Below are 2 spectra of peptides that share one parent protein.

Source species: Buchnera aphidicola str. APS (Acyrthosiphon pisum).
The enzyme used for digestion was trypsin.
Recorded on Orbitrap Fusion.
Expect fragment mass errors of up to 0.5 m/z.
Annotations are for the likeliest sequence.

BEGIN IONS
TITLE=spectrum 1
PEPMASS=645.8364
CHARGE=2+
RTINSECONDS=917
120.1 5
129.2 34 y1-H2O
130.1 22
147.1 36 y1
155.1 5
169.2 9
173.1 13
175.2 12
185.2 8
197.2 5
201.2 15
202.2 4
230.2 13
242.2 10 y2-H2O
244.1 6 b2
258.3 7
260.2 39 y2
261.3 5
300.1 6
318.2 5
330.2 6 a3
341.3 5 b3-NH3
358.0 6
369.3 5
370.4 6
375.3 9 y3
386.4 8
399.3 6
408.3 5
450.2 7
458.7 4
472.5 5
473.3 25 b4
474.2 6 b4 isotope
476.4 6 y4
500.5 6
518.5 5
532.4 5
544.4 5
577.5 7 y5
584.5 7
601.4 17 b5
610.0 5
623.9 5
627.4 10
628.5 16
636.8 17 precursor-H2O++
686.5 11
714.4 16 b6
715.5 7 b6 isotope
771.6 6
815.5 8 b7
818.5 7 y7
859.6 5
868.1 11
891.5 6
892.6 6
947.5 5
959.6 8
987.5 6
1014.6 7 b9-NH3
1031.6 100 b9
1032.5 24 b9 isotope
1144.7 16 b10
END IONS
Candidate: SRNDQITTDLK, very high

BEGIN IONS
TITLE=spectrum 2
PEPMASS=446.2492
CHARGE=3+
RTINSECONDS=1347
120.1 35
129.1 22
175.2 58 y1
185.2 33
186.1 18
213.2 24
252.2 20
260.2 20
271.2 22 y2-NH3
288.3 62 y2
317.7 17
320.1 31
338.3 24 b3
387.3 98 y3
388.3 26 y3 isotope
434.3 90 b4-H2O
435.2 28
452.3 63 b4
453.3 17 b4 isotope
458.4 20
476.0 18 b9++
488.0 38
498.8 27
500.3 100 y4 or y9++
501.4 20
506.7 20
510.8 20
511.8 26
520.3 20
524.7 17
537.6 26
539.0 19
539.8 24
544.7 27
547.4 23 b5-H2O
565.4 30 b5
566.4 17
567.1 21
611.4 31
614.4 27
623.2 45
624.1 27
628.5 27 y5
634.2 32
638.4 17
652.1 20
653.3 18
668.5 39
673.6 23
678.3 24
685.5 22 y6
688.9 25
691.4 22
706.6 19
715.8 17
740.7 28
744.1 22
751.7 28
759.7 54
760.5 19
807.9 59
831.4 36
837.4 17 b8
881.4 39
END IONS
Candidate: EAHNISGQLVLR, very high

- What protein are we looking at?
  Argininosuccinate lyase (argH, P57159).

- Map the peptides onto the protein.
  SRNDQITTDLK (108-118), EAHNISGQLVLR (383-394).

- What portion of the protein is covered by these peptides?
  The peptides cover 23 of the 459 residues, i.e. 5%.